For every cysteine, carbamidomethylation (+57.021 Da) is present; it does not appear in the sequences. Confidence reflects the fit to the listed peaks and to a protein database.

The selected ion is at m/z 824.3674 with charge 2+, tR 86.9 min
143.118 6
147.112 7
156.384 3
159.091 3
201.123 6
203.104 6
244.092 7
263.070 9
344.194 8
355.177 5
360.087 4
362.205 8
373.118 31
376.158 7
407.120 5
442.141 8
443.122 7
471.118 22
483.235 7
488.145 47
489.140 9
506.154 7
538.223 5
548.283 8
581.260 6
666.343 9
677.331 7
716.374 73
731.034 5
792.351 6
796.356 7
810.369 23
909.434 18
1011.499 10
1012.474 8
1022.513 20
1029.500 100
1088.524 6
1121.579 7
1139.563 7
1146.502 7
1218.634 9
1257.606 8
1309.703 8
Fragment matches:
m/z 147.112: y1 +K
m/z 362.205: y3 +QS
m/z 548.283: y4 +W
m/z 716.374: y6 +PA
m/z 1029.500: y9 +PTD
m/z 1257.606: y11 +DL
m/z 244.092: b2 +EN
m/z 506.154: b4 +M(+15.99)D
m/z 344.194: y3-H2O
m/z 1011.499: y9-H2O
m/z 1012.474: y9-NH3
m/z 373.118: b3-H2O
m/z 488.145: b4-H2O
m/z 263.070: M(+15.99)D internal
m/z 355.177: PAW internal
m/z 483.235: PAWQ internal
m/z 159.091: Imm-W
Best match: ENM(+15.99)DLPTDPAWQSK
Estimated confidence: confident
Molecular formula: C70H106N18O26S | Calculated monoisotopic mass: 1646.7246 Da | Precursor error: -2.7 ppm | Matched intensity: 60% | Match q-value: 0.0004 | Taxon: Bdellovibrio bacteriovorus | Stretches of unproven order: E1-N2, P6-D8, P9-A10, Q12-S13

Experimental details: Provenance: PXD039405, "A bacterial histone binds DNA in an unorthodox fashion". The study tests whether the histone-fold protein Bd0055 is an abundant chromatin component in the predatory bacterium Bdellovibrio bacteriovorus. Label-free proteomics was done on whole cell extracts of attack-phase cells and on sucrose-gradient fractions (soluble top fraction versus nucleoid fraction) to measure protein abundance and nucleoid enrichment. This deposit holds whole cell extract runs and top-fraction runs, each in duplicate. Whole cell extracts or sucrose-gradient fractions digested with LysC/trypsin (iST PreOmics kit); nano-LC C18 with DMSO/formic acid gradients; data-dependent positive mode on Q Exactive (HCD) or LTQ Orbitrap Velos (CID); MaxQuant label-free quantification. Sample details: organism: Bdellovibrio bacteriovorus; material: cells; extract: whole cell extract; method: Q Exactive, HCD, 120 min gradient. The proteins were cleaved with trypsin. Note that fragmentation was by HCD.